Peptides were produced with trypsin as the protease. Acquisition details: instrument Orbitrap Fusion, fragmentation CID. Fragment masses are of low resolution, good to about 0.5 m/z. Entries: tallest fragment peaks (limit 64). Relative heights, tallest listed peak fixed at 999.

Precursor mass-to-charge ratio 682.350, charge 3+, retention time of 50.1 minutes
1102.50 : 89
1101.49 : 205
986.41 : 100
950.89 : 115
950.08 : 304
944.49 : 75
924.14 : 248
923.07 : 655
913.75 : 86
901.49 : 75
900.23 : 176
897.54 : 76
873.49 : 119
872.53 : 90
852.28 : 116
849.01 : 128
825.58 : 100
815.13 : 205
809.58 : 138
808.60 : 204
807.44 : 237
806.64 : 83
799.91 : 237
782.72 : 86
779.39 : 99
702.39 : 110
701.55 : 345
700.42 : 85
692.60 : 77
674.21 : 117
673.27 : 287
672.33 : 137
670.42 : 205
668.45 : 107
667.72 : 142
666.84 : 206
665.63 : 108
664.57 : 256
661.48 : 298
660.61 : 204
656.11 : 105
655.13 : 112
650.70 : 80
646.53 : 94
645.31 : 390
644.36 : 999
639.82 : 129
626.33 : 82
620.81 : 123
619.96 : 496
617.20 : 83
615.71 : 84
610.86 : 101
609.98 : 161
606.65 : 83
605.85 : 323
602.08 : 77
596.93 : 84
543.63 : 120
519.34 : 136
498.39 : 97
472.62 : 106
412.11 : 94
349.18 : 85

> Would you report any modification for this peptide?
None.

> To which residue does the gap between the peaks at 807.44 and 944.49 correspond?
The observed gap, 137.05, agrees with the residue mass of histidine (H), 137.06.

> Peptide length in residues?
Peptide length = 17 residues.

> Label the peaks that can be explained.
y3 +SDK (349.18), y6 +PVV (644.36), y7 +Y (807.44), y8 +H (944.49), y13++ (815.13), y14++ +D (872.53), y15++ +T (923.07), b8 (986.41), b9 +D (1101.49), b10++ +H (619.96), b14++ (849.01), b16++ +SD (950.08), y6-H2O (626.33), b11-H2O++ (692.60), b11++ or b6 (701.55), y6 M+1 (645.31), b9 M+1 (1102.50)

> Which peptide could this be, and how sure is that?
#1 SLTDQRVWDHYPVVSDK, secure, 99%

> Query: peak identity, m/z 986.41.
m/z 986.41 corresponds to b8, i.e. the first 8 residues (SLTDQRVW), charge 1+.

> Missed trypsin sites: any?
The sequence shows 1: after R6.

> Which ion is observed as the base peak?
It is y6 at m/z 644.36: the last 6 residues (PVVSDK), charge 1+.

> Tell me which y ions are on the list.
y3, y6, y7, y8, y13, y14 and y15.